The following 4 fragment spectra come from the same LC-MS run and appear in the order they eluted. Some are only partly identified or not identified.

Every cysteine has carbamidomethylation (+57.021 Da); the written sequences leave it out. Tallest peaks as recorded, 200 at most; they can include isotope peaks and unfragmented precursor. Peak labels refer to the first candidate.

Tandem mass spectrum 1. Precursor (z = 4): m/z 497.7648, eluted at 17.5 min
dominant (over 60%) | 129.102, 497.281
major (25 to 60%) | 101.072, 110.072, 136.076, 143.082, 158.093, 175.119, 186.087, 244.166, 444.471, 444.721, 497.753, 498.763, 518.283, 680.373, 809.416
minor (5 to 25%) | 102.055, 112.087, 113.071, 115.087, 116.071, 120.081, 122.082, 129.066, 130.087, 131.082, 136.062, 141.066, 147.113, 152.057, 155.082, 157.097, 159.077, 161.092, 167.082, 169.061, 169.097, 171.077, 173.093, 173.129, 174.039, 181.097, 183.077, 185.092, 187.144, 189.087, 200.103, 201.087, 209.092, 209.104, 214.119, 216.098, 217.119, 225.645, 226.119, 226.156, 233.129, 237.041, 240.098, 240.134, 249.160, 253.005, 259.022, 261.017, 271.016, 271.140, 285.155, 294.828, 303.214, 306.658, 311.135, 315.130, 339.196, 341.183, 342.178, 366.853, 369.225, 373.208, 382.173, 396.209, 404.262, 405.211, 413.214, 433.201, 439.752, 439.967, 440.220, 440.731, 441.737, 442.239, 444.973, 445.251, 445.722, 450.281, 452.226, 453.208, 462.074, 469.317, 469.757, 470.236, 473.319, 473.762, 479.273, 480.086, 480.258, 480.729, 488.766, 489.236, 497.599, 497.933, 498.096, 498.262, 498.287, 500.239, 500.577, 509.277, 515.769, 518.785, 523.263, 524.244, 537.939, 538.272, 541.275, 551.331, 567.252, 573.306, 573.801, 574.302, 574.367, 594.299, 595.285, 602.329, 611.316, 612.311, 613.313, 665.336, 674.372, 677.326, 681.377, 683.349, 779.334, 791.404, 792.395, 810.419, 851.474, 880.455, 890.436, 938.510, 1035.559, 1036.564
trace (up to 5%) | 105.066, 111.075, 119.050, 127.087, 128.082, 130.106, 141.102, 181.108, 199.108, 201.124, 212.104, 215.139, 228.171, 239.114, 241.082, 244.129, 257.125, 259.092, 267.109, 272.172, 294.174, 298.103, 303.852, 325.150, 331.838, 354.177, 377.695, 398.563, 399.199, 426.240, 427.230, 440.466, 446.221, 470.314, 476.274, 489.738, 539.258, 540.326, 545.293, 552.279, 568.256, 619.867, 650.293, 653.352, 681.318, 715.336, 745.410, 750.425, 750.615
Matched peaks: 101.072 is a1 | 110.072 is H immonium | 111.075 is H immonium isotope | 129.102 is y1-H2O | 130.087 is y1-NH3 | 130.106 is y1-H2O isotope | 147.113 is y1 | 214.119 is internal AAA | 226.156 is y2-H2O | 239.114 is b2-H2O | 240.098 is b2-NH3 | 244.166 is y2 | 257.125 is b2 | 271.140 is internal QAA | 285.155 is internal AAAA | 311.135 is b3-NH3 | 342.178 is internal QAAA | 382.173 is b4-NH3 | 399.199 is b4 | 426.240 is y8++ | 442.239 is a5 | 452.226 is b5-H2O | 453.208 is b5-NH3 | 469.317 is y4 | 469.757 is y9++ | 470.236 is b5 | 509.277 is y10-H2O++ | 518.283 is y10++ | 518.785 is y10++ isotope | 523.263 is b6-H2O | 524.244 is b6-NH3 | 541.275 is b6 | 567.252 is internal PSTSGH | 568.256 is internal PSTSGH isotope | 573.306 is y11-H2O++ | 573.801 is y11-NH3++ | 574.302 is y11-NH3++ isotope | 594.299 is b7-H2O | 595.285 is b7-NH3 | 612.311 is b7 | 613.313 is b7 isotope | 653.352 is y13++ | 665.336 is b8-H2O | 683.349 is b8 | 750.425 is y7 | 851.474 is y8 | 938.510 is y9 | 1035.559 is y10 | 1036.564 is y10 isotope
Proposed sequence: QQAAAAAAAAQPSTSGHPKPK, 90%

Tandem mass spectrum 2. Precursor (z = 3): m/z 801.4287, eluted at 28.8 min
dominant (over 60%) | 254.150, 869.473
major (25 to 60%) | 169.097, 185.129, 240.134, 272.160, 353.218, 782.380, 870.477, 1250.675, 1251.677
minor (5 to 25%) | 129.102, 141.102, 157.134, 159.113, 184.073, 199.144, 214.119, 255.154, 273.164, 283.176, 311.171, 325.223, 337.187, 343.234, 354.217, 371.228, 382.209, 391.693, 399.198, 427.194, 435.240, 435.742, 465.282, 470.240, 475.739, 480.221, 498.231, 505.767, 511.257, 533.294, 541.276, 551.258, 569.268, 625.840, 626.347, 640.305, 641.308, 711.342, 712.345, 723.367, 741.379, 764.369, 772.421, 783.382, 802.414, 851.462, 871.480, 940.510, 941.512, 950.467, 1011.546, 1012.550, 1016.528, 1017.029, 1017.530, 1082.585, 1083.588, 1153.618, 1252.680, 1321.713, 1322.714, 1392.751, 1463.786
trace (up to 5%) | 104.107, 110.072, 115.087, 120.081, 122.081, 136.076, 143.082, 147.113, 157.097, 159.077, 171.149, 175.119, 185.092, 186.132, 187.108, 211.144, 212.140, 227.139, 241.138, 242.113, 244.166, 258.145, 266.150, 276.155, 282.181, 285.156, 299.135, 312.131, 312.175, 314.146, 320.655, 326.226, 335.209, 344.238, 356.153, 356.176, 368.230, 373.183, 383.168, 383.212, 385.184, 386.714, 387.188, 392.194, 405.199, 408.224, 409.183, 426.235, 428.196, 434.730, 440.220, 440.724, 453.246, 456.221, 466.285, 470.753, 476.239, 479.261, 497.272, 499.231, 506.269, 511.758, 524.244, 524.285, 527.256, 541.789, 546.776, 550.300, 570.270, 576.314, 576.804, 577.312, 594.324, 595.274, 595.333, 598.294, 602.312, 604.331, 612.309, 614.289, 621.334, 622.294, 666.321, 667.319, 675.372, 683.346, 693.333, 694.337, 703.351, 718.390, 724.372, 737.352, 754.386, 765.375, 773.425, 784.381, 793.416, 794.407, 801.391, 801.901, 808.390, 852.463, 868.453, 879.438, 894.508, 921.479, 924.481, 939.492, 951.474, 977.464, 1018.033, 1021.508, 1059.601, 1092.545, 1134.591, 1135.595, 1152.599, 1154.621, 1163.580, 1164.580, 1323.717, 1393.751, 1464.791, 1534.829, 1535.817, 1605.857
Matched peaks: 115.087 is internal AA-CO | 129.102 is y1-H2O | 141.102 is internal AP-CO | 143.082 is internal AA | 147.113 is y1 | 157.097 is internal PS-CO | 157.134 is a2 | 159.077 is internal AS | 159.113 is internal SV-CO | 169.097 is internal AP | 185.092 is internal PS | 185.129 is b2 | 186.132 is b2 isotope | 187.108 is internal SV | 214.119 is internal AAA | 240.134 is internal AAP | 241.138 is internal AAP isotope | 242.113 is internal PSG | 244.166 is a3 | 254.150 is b3-H2O | 255.154 is b3-H2O isotope | 258.145 is y2-H2O | 266.150 is internal APP | 272.160 is b3 | 273.164 is b3 isotope | 276.155 is y2 | 285.156 is internal AAAA | 299.135 is internal PSGG | 311.171 is internal AAAP | 312.175 is internal AAAP isotope | 337.187 is internal AAPP | 343.234 is a4 | 344.238 is a4 isotope | 353.218 is b4-H2O | 368.230 is internal PAAK | 371.228 is b4 | 382.209 is internal PAAAA | 383.212 is internal PAAAA isotope | 386.714 is y7++ | 387.188 is y3-H2O | 405.199 is y3 | 426.235 is y8-H2O++ | 427.194 is internal PSGGGA | 428.196 is internal PSGGGA isotope | 435.240 is y8++ | 435.742 is y8++ isotope | 465.282 is internal PPAAK | 466.285 is internal PPAAK isotope | 479.261 is internal PAAAAP | 497.272 is y10-H2O++ | 533.294 is y4 | 594.324 is b7-H2O | 595.333 is b7-H2O isotope | 604.331 is y5 | 625.840 is y13++ | 626.347 is y13++ isotope | 675.372 is y6 | 772.421 is y7 | 773.425 is y7 isotope | 851.462 is y8-H2O | 852.463 is y8-H2O isotope | 868.453 is b11 | 869.473 is y8 | 870.477 is y8 isotope | 871.480 is y8 2nd isotope | 921.479 is b12-H2O | 924.481 is y22++ | 939.492 is b12 | 940.510 is y9 | 941.512 is y9 isotope | 1011.546 is y10 | 1012.550 is y10 isotope | 1016.528 is y24++ | 1017.029 is y24++ isotope | 1017.530 is y24++ 2nd isotope | 1018.033 is y24++ 3rd isotope | 1082.585 is y11 | 1083.588 is y11 isotope | 1134.591 is b15-H2O | 1135.595 is b15-H2O isotope | 1152.599 is b15 | 1153.618 is y12 | 1154.621 is y12 isotope | 1250.675 is y13 | 1251.677 is y13 isotope | 1252.680 is y13 2nd isotope | 1321.713 is y14 | 1322.714 is y14 isotope | 1323.717 is y14 2nd isotope | 1392.751 is y15 | 1393.751 is y15 isotope | 1463.786 is y16 | 1464.791 is y16 isotope | 1534.829 is y17 | 1605.857 is y18
Proposed sequence: LASVPSGGGAAAAAAPAAAAPPAAKEEK, 99%

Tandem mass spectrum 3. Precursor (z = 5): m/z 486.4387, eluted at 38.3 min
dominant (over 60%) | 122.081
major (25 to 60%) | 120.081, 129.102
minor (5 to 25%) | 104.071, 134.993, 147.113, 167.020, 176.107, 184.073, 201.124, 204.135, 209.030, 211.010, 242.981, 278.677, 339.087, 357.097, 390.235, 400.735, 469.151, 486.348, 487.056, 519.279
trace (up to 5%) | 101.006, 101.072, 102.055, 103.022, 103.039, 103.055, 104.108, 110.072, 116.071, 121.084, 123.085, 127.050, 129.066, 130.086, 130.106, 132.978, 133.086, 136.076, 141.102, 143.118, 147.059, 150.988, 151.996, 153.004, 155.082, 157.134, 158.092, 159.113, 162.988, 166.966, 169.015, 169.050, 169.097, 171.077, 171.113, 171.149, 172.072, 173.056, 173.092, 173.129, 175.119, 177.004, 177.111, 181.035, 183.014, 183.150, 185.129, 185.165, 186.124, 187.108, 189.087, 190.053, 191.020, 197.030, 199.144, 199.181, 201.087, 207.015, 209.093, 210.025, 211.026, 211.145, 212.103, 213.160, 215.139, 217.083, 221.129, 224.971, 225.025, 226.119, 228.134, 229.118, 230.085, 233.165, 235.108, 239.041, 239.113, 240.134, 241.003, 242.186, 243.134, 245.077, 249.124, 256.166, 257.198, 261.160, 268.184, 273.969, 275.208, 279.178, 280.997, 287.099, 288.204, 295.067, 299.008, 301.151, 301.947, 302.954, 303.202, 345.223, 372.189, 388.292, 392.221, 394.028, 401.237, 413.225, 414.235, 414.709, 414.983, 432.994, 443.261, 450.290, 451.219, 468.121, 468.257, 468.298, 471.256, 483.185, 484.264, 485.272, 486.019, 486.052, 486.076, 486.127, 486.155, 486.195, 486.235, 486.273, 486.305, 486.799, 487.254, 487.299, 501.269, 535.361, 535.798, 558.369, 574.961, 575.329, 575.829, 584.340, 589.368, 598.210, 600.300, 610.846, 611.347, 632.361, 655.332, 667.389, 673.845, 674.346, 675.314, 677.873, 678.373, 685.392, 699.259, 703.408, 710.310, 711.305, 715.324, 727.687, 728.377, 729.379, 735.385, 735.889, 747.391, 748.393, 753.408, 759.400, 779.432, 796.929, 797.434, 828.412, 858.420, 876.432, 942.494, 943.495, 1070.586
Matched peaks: 102.055 is E immonium | 110.072 is H immonium | 120.081 is F immonium | 121.084 is F immonium isotope | 129.102 is y1-H2O | 130.086 is y1-NH3 | 130.106 is y1-H2O isotope | 136.076 is Y immonium | 147.113 is y1 | 221.129 is a2 | 249.124 is b2 | 257.198 is y2-H2O | 268.184 is y4++ | 275.208 is y2 | 388.292 is y3 | 535.361 is y4 | 535.798 is y8++ | 655.332 is y16+++ | 677.873 is y11++ | 678.373 is y11++ isotope | 735.385 is y12++ | 735.889 is y12++ isotope | 779.432 is y6 | 942.494 is y7 | 943.495 is y7 isotope | 1070.586 is y8
Proposed sequence: FTDTHEDLDGNIKYEDFIKK, 65%
Looks chimeric with: LGKDAVEDLESVGK (3+), giving 171.113 is b2 | 204.135 is y2 | 303.202 is y3 | 390.235 is y4 | 414.235 is b4 | 485.272 is b5 | 519.279 is y5 | 584.340 is b6 | 632.361 is y6 | 747.391 is y7 | 828.412 is b8 | 876.432 is y8

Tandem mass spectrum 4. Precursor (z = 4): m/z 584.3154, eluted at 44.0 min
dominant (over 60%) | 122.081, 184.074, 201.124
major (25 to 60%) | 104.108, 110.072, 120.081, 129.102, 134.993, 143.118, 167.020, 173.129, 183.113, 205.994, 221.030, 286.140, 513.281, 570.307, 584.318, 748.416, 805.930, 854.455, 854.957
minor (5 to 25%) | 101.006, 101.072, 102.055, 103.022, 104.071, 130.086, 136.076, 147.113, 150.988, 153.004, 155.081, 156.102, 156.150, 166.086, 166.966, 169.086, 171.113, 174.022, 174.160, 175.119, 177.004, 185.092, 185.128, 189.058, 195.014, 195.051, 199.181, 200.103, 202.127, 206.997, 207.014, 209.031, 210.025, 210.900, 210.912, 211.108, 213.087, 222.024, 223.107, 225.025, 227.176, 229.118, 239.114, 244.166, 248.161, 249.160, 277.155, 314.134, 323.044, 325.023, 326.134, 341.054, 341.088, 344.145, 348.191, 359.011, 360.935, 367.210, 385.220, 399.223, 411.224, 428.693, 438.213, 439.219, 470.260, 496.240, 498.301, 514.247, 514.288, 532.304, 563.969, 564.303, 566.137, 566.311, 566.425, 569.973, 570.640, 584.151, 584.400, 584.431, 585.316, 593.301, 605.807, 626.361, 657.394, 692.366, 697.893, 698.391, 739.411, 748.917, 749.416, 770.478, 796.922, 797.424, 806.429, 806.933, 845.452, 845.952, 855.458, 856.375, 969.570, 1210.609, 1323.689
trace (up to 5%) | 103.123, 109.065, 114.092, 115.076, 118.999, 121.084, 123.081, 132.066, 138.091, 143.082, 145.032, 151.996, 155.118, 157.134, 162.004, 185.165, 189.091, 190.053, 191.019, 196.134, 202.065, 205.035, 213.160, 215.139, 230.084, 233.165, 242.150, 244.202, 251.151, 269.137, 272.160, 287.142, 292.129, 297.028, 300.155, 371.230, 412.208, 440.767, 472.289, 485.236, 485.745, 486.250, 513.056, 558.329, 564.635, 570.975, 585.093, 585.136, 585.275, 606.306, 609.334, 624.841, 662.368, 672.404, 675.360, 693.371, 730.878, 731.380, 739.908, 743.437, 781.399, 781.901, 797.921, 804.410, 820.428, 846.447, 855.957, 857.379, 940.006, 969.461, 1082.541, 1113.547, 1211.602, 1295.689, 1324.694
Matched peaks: 101.072 is Q immonium | 102.055 is a1 | 110.072 is H immonium | 129.102 is y1-H2O | 130.086 is y1-NH3 | 147.113 is y1 | 201.124 is a2 | 202.127 is a2 isotope | 211.108 is b2-H2O | 229.118 is b2 | 248.161 is y2 | 286.140 is internal DIG | 287.142 is internal DIG isotope | 314.134 is internal PDT | 326.134 is b3-H2O | 344.145 is b3 | 367.210 is y3-H2O | 385.220 is y3 | 399.223 is internal DIGI | 439.219 is b4-H2O | 496.240 is b5-H2O | 498.301 is y4 | 514.247 is b5 | 569.973 is y15+++ | 570.307 is y15+++ isotope | 570.640 is y15+++ 2nd isotope | 570.975 is y15+++ 3rd isotope | 626.361 is y5 | 662.368 is y11++ | 697.893 is y12++ | 698.391 is y12++ isotope | 739.411 is y13-H2O++ | 739.908 is y13-H2O++ isotope | 748.416 is y13++ | 748.917 is y13++ isotope | 749.416 is y13++ 2nd isotope | 796.922 is y14-H2O++ | 797.424 is y14-H2O++ isotope | 797.921 is y14-H2O++ 2nd isotope | 805.930 is y14++ | 806.429 is y14++ isotope | 806.933 is y14++ 2nd isotope | 845.452 is y15-H2O++ | 845.952 is y15-H2O++ isotope | 846.447 is y15-H2O++ 2nd isotope | 854.455 is y15++ | 854.957 is y15++ isotope | 855.458 is y15++ 2nd isotope | 855.957 is y15++ 3rd isotope
Proposed sequence: EVDIGIPDTAGREEILQIHTK, 98%

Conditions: The sample derives from Macrostomum lignano. The study identifies the proteins behind temporary adhesion in the flatworm Macrostomum lignano. Adhesive footprints from intact and tail-amputated worms, deglycosylated tail tissue, and lectin PNA pull-downs with blocked-lectin controls were analysed by LC-MS/MS after digestion with different proteases. The protein sample was treated with trypsin for digestion. Instrument used: Q Exactive. Fragmentation used: HCD.